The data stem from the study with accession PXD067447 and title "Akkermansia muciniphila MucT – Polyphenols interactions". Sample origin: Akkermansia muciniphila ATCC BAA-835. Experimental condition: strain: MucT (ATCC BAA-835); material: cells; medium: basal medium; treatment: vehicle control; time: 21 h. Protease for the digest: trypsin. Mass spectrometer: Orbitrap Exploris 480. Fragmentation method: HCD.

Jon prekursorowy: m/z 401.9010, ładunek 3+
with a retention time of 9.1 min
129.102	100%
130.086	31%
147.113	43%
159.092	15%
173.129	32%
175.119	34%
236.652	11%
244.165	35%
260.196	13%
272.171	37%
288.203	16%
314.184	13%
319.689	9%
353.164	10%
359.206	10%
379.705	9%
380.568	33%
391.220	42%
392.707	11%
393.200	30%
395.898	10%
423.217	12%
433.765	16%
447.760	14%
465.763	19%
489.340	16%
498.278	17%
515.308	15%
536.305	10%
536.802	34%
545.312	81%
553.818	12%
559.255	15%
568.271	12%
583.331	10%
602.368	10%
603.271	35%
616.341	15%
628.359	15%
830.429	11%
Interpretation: GRIGKDAM[Oxidation]IVK [90%]
Mods: oxidation on M8
Chemical formula: C51H94N16O15S
Calculated monoisotopic mass: 1202.6805 Da
Error: +0.5 ppm
Intensity explained: 26%
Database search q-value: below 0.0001
Protein: Large ribosomal subunit protein bL19 (rplS, B2UM93)
Location: 101-111
Organism: Akkermansia muciniphila
Explained peaks: y1-H2O = 129.102; y1-NH3 = 130.086; y1 = 147.113; b6 2+ = 314.184; prec-CH4SO 3+ = 380.568; prec-H2O 3+ = 395.898; b8 2+ = 423.217